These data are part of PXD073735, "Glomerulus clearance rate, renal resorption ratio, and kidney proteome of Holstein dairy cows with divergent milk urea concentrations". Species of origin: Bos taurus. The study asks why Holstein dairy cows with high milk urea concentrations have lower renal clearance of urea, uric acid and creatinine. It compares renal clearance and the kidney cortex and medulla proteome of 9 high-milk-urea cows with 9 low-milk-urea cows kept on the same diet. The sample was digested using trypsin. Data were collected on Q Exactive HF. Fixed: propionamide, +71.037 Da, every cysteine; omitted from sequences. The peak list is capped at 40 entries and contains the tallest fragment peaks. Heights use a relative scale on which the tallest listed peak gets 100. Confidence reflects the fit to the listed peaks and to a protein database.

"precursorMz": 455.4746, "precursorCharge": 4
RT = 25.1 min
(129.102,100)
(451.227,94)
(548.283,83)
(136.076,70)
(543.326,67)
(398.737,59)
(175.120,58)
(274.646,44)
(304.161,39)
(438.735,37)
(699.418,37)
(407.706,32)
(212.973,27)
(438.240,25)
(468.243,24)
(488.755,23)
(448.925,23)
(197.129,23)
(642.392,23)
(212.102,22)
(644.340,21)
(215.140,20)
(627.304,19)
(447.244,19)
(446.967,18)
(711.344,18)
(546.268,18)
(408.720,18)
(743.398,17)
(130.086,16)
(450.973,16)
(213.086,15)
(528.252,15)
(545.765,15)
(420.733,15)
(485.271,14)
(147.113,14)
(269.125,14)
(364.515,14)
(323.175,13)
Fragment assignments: Y immonium (136.076), y1 (175.120), a2 (215.140), y4^2 (274.646), y2 (304.161), y8^3 (364.515), parent-H2O^4 (450.973), y3 (451.227), b4-H2O (468.243), int IKDQ (485.271), y7^2 (488.755), b9-H2O^2 (545.765), y8^2 (546.268), y4 (548.283), b10-H2O^2 (627.304), y5 (711.344)
Possible sequences:
1) EIKDQNDHKYPFER [confident]
Mods: none
Monoisotopic mass: 1817.8697 Da
Precursor mass error: -0.2 ppm
Explained intensity: 46%
Backbone bonds with an ion: 7 of 13
Organism: Bos taurus
Order taken from the database: E1-N6, H8-K9